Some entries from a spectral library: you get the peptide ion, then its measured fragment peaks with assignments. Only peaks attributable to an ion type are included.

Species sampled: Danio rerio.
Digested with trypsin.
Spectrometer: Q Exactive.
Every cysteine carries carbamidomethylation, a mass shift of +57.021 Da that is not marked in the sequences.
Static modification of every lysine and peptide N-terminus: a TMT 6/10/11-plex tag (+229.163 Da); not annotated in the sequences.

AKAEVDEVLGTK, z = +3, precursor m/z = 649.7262
230.170 100 cleaved tag
376.276 35 y1
429.777 35 b4²⁺
534.346 55 y3
536.823 61 b6²⁺
601.346 53 b7²⁺
647.430 19 y4
1072.646 12 b6
1201.680 16 b7
ID confidence: 99%

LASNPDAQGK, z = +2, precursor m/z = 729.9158
185.092 2 internal-PD-CO
202.082 1 internal-SN
213.087 2 internal-PD
230.170 100 cleaved tag
284.124 2 internal-PDA
315.259 24 a1
343.254 34 b1
376.276 15 y1
386.297 5 a2
412.183 2 internal-PDAQ
414.291 20 b2
433.297 28 y2
473.328 9 a3
483.314 2 b3-H2O
501.324 19 b3
544.331 2 y3-NH3
561.358 12 y3
587.370 13 a4
597.357 7 b4-H2O
615.366 31 b4
632.393 37 y4
712.423 4 b5
721.407 6 prec-NH3²⁺
747.423 6 y5
827.447 23 b6
844.473 36 y6
870.486 2 a7
898.482 6 b7
941.490 2 y7-NH3
958.515 7 y7
1026.544 5 b8
1045.547 8 y8
1116.579 12 y9
ID confidence: 99%

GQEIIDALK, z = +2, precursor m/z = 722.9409
230.170 100 cleaved tag
376.277 38 y1
489.357 29 y2
516.299 28 a3
544.295 80 b3
560.398 28 y3
657.379 33 b4
770.459 29 b5
885.491 45 b6
ID confidence: 99%